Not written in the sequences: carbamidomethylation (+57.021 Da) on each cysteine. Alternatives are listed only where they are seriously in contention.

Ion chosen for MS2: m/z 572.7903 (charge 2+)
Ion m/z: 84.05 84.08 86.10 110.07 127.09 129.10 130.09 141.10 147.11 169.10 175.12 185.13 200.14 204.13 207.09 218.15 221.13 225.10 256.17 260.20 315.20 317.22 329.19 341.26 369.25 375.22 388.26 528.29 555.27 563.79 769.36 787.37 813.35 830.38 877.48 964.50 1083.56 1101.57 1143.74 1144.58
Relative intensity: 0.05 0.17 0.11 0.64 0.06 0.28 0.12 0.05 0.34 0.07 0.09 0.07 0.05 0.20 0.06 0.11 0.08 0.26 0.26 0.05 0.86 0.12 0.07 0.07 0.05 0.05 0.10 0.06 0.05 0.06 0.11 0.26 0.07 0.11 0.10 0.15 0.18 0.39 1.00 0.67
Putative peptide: HSTK(+43.01)AFDPAK
Match confidence: highly likely, 85%
Next best: none of these - less likely, 15%
Mods: carbamylation on K4 | Error: -1.1 ppm | Explained intensity: 50% | Neutral mass: 1143.566 Da | Order not fixed by the main ion series: H1-S2, T3-D7
Fragment matches:
84.08: imm. K-NH3
110.07: imm. H
129.10: y1-H2O
130.09: y1-NH3
147.11: y1
200.14: y2-H2O
207.09: b2-H2O
218.15: y2
225.10: b2
315.20: y3
563.79: p-H2O 2+
813.35: b7-NH3
830.38: b7
1144.58: p

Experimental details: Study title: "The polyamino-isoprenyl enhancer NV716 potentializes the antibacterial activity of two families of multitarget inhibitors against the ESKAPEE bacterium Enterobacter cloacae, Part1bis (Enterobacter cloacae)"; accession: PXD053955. The sample was taken from Enterobacter cloacae. Experimental condition: strain: ATCC 23355; material: cell lysate; extract: streptavidin enrichment of click-labelled proteins. The digest was prepared with trypsin. The spectra were recorded on Q Exactive Plus. Processing: isotope clusters collapsed and converted to charge 1; other peaks left as measured.